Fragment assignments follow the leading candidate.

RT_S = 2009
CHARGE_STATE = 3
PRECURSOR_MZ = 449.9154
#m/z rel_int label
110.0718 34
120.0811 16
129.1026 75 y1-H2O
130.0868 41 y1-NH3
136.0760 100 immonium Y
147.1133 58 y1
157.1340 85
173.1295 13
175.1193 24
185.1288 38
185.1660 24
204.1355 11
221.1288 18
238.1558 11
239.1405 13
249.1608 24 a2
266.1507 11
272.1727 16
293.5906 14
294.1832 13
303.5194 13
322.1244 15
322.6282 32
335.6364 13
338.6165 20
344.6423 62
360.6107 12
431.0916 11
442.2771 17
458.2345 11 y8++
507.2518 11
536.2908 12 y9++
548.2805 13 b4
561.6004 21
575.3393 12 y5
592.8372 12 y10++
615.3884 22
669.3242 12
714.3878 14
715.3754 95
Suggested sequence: YLRDPQEVTVK (prob. 99%)
Molecular formula: C60H98N16O19; Bond coverage: 6 of 10; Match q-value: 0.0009; Source protein: DEAD/DEAH box helicase (KB449_31575, A0ABT6TRN9); Protein positions: 197-207; Observed mass: 1346.724 Da; Order taken from the database: P5-Q6, E7-V10

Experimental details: Source species: Cohnella sp. The digestion used trypsin. Run on Q Exactive HF, fragmented with HCD.